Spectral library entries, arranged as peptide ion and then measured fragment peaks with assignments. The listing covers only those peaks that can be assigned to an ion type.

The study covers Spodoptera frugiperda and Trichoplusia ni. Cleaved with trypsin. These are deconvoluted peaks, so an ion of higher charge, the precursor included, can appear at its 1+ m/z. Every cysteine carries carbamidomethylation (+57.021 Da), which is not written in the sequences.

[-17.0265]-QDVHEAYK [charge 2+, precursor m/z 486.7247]
110.072 922 H immonium
129.102 999 y1-H2O
130.086 768 y1-NH3
136.076 674 Y immonium
147.113 731 y1
199.071 33 a2
201.087 42 internal EA
209.140 49 internal VH-CO
237.135 109 internal VH
239.114 45 internal HE-CO
249.098 42 internal HE-H2O
267.109 174 internal HE
292.166 40 y2-H2O
310.176 227 y2
320.135 92 internal HEA-H2O
338.146 111 internal HEA
366.178 60 internal VHE
381.213 175 y3
435.200 362 a4
463.194 511 b4
492.246 110 y4-H2O
501.209 76 internal HEAY
510.256 251 y4
564.241 163 a5
592.236 844 b5
635.276 57 a6
645.261 33 b6-H2O
647.315 612 y5
663.273 588 b6
746.383 99 y6
798.341 53 a7
826.334 55 b7
972.445 252 parent
Probability correct: 0.99

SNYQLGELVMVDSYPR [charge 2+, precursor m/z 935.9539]
136.076 468 Y immonium
175.119 196 y1
185.056 70 b2-NH3
187.071 71 internal GE
202.082 781 b2
214.155 51 internal QL-CO
242.150 55 internal QL
255.145 191 y2-NH3
272.172 246 y2
292.129 434 internal YQ
300.155 100 internal LGE
348.118 78 b3-NH3
365.145 352 b3
406.171 49 internal NYQ
435.236 70 y3
493.202 105 b4
522.267 782 y4
589.262 69 b5-NH3
606.288 60 b5
637.294 222 y5
736.361 166 y6
867.403 471 y7
966.470 420 y8
1079.554 386 y9
1208.599 156 y10
1247.611 59 y11-H2O
1265.619 999 y11
1378.703 496 y12
1489.740 61 y13-NH3
1506.758 90 y13
Probability correct: 0.99

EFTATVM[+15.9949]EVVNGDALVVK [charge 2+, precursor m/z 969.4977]
120.081 999 F immonium
129.102 806 y1-H2O
130.086 404 y1-NH3
147.113 819 y1
246.181 558 y2
249.123 659 a2
259.108 440 b2-H2O
277.118 445 b2
345.250 425 y3
360.155 880 b3-H2O
376.152 568 internal VM[+15.9949]E
378.166 318 b3
431.193 395 b4-H2O
529.371 596 y5
532.241 599 b5-H2O
631.305 246 b6-H2O
701.420 336 y7
815.465 563 y8
914.534 871 y9
1142.645 320 y11
1225.685 558 y12-CH4SO
1289.684 408 y12
Probability correct: 0.99

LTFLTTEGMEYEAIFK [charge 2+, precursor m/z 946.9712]
120.081 999 F immonium
129.102 178 y1-H2O
130.086 87 y1-NH3
136.076 93 Y immonium
147.113 249 y1
187.144 81 a2
197.128 165 b2-H2O
215.139 196 b2
294.181 107 y2
344.198 444 b3-H2O
362.208 141 b3
407.267 36 y3
478.303 76 y4
558.330 39 b5-H2O
607.347 56 y5
770.412 36 y6
899.452 33 y7
1087.507 95 y9
1216.565 41 y10
1418.648 60 y12
Probability correct: 0.99

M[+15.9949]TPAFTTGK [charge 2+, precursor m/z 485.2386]
120.081 871 F immonium
129.103 930 y1-H2O
130.087 393 y1-NH3
147.113 511 y1
185.092 177 b2-CH4SO
186.123 131 y2-H2O
187.108 101 y2-NH3
204.135 363 y2
221.096 597 a2
249.091 337 b2
305.182 396 y3
316.166 219 internal PAF
406.231 384 y4
417.213 113 internal TPAF
553.300 365 y5
624.337 407 y6
721.389 999 y7
Probability correct: 0.99

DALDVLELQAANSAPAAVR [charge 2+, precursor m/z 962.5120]
175.119 999 y1
187.072 230 b2
271.141 172 internal QAA
272.161 342 a3
300.154 312 b3
415.184 415 b4
513.316 506 y5
514.246 251 b5
785.429 288 y8
856.465 464 y9
927.498 505 y10
1055.560 441 y11
1068.566 189 b10
1168.640 382 y12
1297.688 234 y13
1410.768 276 y14
Probability correct: 0.99